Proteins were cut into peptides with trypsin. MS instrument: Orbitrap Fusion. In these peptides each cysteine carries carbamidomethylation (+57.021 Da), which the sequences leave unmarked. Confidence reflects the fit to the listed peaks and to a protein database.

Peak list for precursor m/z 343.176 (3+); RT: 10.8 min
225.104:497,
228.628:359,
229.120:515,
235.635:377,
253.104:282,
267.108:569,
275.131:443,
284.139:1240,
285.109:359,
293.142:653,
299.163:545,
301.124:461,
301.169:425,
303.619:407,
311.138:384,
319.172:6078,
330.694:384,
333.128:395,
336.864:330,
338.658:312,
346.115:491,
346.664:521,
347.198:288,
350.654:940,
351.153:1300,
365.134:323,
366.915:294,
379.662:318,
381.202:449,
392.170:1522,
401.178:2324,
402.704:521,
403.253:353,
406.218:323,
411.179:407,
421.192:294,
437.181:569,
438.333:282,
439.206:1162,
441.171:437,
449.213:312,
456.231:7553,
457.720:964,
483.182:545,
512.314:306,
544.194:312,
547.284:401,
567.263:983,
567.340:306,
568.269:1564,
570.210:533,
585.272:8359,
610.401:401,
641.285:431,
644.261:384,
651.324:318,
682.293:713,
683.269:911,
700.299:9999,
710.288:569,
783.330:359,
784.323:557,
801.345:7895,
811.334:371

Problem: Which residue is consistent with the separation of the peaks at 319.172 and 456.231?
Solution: Measured gap 137.059 versus residue mass 137.059: a match to histidine (H).

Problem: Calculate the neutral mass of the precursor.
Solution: 1026.506 Da, found by subtracting 1.00728 from the m/z and multiplying the difference by 3.

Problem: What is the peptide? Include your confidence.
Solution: IITDEHSGR (99%)

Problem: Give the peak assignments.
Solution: 267.108 is internal EH, 284.139 is y(5)-H2O++, 293.142 is y(5)++, 319.172 is y(3), 350.654 is y(6)++, 392.170 is y(7)-H2O++, 401.178 is y(7)++, 439.206 is y(4)-NH3, 456.231 is y(4), 457.720 is y(8)++, 483.182 is internal TDEH, 567.263 is y(5)-H2O, 585.272 is y(5), 682.293 is y(6)-H2O, 683.269 is y(6)-NH3, 700.299 is y(6), 783.330 is y(7)-H2O, 784.323 is y(7)-NH3, 801.345 is y(7)

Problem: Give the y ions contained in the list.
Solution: y3, y4, y5, y6, y7 and y8.

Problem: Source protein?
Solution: Zn-ribbon protein (NU08_4224, A0A444VSX8, Flavobacterium anhuiense), residues 229 to 237; number of other genes with the same peptide: 1.

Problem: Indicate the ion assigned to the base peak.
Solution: m/z 700.299 represents y(6), namely the last 6 residues (DEHSGR), charge 1+.